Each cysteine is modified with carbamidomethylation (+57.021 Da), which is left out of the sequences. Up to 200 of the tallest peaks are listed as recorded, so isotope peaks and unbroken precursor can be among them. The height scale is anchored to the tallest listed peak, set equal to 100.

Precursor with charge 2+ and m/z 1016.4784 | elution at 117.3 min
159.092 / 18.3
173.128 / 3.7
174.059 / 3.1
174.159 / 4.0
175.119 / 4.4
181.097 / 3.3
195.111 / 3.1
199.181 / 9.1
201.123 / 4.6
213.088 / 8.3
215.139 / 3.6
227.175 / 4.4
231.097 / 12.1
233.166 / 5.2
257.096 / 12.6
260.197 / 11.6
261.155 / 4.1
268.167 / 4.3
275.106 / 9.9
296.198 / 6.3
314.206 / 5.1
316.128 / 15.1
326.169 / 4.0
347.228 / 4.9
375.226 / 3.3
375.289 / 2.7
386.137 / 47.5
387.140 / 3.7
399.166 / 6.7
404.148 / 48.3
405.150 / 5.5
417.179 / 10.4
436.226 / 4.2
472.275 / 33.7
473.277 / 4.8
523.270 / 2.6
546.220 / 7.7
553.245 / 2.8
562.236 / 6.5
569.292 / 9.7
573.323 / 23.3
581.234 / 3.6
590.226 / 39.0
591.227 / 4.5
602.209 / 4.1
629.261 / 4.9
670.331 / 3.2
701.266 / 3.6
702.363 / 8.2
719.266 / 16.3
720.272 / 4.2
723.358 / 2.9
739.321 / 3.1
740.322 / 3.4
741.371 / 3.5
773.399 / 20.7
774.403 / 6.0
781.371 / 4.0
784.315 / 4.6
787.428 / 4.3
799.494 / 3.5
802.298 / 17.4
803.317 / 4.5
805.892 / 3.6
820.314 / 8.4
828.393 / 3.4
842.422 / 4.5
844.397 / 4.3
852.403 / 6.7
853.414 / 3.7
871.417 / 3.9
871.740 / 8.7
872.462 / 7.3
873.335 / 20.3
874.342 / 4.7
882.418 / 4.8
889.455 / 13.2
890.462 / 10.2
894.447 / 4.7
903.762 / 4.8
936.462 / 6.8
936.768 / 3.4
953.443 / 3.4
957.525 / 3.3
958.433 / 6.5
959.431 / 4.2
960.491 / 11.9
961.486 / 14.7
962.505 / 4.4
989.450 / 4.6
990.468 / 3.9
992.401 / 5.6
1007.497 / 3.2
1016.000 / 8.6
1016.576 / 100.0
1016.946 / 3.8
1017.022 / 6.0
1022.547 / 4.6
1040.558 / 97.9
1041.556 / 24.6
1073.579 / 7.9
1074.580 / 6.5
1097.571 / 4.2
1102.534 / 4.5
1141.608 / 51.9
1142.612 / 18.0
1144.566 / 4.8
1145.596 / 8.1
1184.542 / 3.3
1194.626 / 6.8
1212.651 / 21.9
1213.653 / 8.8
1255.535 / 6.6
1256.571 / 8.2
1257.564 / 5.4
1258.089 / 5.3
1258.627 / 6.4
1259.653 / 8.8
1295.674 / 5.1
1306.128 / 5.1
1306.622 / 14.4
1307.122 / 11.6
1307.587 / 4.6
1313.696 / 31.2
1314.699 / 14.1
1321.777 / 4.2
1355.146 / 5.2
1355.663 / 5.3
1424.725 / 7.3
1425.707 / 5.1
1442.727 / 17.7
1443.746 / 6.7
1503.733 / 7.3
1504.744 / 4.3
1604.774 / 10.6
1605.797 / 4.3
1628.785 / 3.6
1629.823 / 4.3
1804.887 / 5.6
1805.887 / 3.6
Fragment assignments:
ion	m/z
y2 +IK	260.20
y3 +D	375.23
y4 +P	472.28
y5 +T	573.32
y6 +E	702.36
y7 +A	773.40
y8 +V	872.46
y10 +PA	1040.56
y11 +T	1141.61
y12 +A	1212.65
y13 +T	1313.70
y14 +E	1442.73
b1 +[Acetyl]-M	174.06
b2 +T	275.11
b3 +E	404.15
b4 +W	590.23
b5 +E	719.27
b6 +T	820.31
b8 +AT	992.40
y10-H2O	1022.55
y12-H2O	1194.63
y13-H2O	1295.67
y14-H2O	1424.73
y14-NH3	1425.71
y15-H2O++	805.89
b2-H2O	257.10
b3-H2O	386.14
b5-H2O	701.27
b6-H2O	802.30
b7-H2O	873.34
internal PD	213.09
internal TE	231.10
internal PAV	268.17
internal EW	316.13
internal PDI	326.17
internal TEW-H2O	399.17
internal TEW	417.18
internal TEWE	546.22
internal PAVAET	569.29
imm. W	159.09
b3-H2O 13C	387.14
b3 13C	405.15
y4 13C	473.28
b4 13C	591.23
b5 13C	720.27
y7 13C	774.40
b7-H2O 13C	874.34
y10 13C	1041.56
y11 13C	1142.61
y12 13C	1213.65
y13 13C	1314.70
Possible sequences:
#1 [Acetyl]-MTEWETATPAVAETPDIK, probability 0.99
Elemental formula: C89H138N20O32S; Precursor error: -4.1 ppm; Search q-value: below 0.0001; Protein's organism: Cricetulus griseus; Measured neutral mass: 2030.942 Da; Order taken from the database: P9-A10, I17-K18
Likely also present: LISLTDENALAGNEELTVK (2+, m/z 1015.52): b2 227.18, b3 314.21, y3 347.23, y8 889.46, y9 960.49, y10 1073.58

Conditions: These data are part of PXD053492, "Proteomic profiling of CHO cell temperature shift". Material from Cricetulus griseus was analysed. Experimental condition: strain: CHO-K1 (monoclonal antibody producing); material: cells; medium: SFM-II; treatment: temperature shift to 31 °C. Protease: trypsin. The instrument was Orbitrap Eclipse, and the fragmentation method was HCD.